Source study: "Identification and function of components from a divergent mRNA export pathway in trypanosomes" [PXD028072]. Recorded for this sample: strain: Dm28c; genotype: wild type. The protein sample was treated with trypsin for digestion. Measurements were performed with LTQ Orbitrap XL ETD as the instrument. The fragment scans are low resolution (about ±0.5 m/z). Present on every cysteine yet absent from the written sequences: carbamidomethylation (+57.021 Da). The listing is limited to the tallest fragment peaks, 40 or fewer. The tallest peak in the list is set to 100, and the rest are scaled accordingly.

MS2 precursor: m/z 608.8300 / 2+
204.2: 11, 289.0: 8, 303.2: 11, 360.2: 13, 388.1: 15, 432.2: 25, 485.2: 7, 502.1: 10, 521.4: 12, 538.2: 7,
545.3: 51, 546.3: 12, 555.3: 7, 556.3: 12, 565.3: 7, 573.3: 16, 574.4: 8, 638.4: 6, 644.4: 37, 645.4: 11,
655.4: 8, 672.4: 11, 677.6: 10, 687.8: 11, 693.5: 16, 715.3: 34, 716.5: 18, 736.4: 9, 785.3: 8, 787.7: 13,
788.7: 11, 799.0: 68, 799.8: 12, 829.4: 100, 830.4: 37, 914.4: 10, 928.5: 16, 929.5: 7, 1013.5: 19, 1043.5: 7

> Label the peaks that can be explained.
204.2 -> y2, 303.2 -> y3, 432.2 -> y4, 545.3 -> y5, 644.4 -> y6, 715.3 -> y7, 829.4 -> y8, 928.5 -> y9, 565.3 -> y11++, 289.0 -> b3, 388.1 -> b4, 502.1 -> b5, 573.3 -> b6, 672.4 -> b7, 785.3 -> b8, 914.4 -> b9, 1013.5 -> b10, 485.2 -> b5-NH3, 555.3 -> b6-H2O, 655.4 -> b7-NH3, 360.2 -> a4, 556.3 -> b6-NH3 or y11-H2O++, 546.3 -> y5 iso1, 574.4 -> b6 iso1, 645.4 -> y6 iso1, 830.4 -> y8 iso1, 929.5 -> y9 iso1

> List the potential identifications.
* SSNVNAVLEVGK [firm]

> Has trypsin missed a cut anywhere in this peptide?
The peptide contains none.

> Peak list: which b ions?
b3, b4, b5, b6, b7, b8, b9 and b10.